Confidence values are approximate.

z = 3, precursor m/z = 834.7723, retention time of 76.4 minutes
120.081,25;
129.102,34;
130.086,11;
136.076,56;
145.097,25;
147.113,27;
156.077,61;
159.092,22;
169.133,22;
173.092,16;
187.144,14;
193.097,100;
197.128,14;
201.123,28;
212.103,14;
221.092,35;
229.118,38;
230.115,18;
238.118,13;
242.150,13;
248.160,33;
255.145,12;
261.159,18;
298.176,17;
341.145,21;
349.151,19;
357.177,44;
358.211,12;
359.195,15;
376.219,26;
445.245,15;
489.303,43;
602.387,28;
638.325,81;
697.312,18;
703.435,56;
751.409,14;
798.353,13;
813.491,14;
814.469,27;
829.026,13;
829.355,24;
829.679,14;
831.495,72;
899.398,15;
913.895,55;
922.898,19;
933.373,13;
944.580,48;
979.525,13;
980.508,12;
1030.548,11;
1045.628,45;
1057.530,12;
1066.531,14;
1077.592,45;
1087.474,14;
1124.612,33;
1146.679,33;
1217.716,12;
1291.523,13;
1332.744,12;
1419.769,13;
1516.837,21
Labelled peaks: y1 +H 156.077; y2 +V 255.145; y6 638.325; y7 +L 751.409; y10 +PIY 1124.612; y17 2+ 979.525; y19 2+ +PV 1077.592; b2 +GY 221.092; b3 +Q 349.151; a2 193.097; int(PVT) 298.176; int(PVTF) 445.245; imm F 120.081; imm Y 136.076
Peptide matches:
  GYQPVTFIQTDKPIYLPGQTVH (90%)
Modifications: none
Calculated mass: 2501.2955 Da
Precursor error: -0.2 ppm
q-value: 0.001
Organism: Dicentrarchus labrax
Measured neutral mass: 2501.295 Da
Cleavage: one end was not made by the enzyme

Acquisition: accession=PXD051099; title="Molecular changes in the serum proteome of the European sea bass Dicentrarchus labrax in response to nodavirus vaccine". Source organism: Dicentrarchus labrax. Recorded for this sample: material: blood serum. Protease: trypsin. Measurements were performed with Orbitrap Exploris 480 as the instrument.